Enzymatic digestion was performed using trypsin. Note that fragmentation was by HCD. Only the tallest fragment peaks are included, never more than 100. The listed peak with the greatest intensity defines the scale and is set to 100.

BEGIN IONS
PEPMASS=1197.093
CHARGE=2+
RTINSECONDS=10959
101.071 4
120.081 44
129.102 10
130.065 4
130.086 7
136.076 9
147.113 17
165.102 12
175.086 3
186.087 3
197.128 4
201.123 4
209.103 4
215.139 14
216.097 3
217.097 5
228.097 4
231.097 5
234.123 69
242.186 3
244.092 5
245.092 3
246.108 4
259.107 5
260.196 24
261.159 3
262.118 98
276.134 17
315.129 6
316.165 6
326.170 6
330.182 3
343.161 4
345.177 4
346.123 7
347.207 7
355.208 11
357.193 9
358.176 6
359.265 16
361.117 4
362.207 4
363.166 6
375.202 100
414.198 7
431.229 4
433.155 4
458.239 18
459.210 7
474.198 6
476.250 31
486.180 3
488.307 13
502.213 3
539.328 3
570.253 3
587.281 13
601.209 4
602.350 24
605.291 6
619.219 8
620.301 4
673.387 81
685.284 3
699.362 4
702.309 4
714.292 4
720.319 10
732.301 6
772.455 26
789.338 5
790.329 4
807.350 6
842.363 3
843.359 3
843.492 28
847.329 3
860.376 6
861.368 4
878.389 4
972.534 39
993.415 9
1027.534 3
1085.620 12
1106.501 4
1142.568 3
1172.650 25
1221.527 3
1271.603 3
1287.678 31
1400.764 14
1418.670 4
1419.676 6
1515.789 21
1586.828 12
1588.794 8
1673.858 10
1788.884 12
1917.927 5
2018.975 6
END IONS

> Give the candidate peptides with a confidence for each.
NFLTQ[Deamidated]DSADLDSIEAVANEVLK
Probability correct: 99%

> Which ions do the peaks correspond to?
147.113: y1, 260.196: y2, 359.265: y3, 488.307: y4, 602.350: y5, 673.387: y6, 772.455: y7, 843.492: y8, 972.534: y9, 1085.620: y10, 1172.650: y11, 1287.678: y12, 1400.764: y13, 1515.789: y14, 1586.828: y15, 1673.858: y16, 1788.884: y17, 1917.927: y18, 2018.975: y19, 262.118: b2, 375.202: b3, 476.250: b4, 605.291: b5, 720.319: b6, 807.350: b7, 878.389: b8, 993.415: b9, 1106.501: b10, 1221.527: b11, 129.102: y1-H2O, 130.086: y1-NH3, 242.186: y2-H2O, 245.092: b2-NH3, 357.193: b3-H2O, 358.176: b3-NH3, 458.239: b4-H2O, 587.281: b5-H2O, 702.309: b6-H2O, 789.338: b7-H2O, 790.329: b7-NH3, 860.376: b8-H2O, 861.368: b8-NH3, 234.123: a2, 347.207: a3, 186.087: int AN, 197.128: int LT-H2O, 201.123: int SI, 215.139: int LT, 216.097: int NE-CO, 231.097: int TQ[Deamidated], 244.092: int NE, 261.159: int FL, 315.129: int ANE, 343.161: int NEV, 346.123: int TQ[Deamidated]D, 362.207: int FLT, 414.198: int VANE, 433.155: int TQ[Deamidated]DS, 459.210: int LTQ[Deamidated]D, 120.081: F immonium